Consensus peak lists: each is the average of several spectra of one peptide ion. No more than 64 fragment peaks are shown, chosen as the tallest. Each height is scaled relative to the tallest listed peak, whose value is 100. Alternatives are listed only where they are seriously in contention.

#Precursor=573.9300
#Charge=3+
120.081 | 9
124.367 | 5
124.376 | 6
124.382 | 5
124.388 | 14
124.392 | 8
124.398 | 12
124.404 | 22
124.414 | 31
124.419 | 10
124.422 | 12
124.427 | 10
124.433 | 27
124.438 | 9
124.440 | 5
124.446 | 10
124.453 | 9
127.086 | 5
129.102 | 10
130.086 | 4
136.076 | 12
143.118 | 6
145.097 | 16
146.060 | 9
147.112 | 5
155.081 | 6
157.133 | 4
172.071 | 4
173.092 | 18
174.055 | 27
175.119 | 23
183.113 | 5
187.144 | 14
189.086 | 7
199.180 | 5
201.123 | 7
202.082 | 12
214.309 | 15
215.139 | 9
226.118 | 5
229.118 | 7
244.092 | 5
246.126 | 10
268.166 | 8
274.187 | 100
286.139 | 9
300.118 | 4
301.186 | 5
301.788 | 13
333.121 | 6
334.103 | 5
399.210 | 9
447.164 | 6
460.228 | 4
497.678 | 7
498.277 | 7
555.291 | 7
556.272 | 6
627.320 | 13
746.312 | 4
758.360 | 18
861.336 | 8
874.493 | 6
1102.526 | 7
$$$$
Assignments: y1+ at 175.12, y3+ at 399.21, y4+ at 498.28, y5+ at 627.32, y6+ at 758.36, y10+ at 1102.53, b2+ at 334.10
Best match: DW[+31.9898]NGLGTSVMEVSHR (confidence 90%)
Modifications: dioxidation on W2
Share of listed intensity explained: 12%
Species: Escherichia coli

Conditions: The sample was taken from Escherichia coli. Ion dissociation was performed by HCD.